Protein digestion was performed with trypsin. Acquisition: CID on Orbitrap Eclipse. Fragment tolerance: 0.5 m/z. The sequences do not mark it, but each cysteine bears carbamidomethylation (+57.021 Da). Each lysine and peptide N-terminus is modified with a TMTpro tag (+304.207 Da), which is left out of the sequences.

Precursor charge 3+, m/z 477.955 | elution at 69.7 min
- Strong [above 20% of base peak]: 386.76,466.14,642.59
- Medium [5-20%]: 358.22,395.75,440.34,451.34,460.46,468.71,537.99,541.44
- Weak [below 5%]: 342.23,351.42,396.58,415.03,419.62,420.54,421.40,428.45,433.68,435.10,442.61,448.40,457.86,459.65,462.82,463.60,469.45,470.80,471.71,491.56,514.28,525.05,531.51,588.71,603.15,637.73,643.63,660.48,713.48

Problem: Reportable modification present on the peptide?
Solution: No, none.

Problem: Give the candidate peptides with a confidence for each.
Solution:
#1 ILSTAQRPLE [99%]

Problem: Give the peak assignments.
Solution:
y3	358.22
b5-H2O^2	386.76
y4	514.28
b2	531.51
b7^2	537.99
y5 or b9^2	642.59
y6	713.48

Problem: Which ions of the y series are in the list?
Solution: y3, y4 and y6.

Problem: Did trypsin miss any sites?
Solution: No site was missed.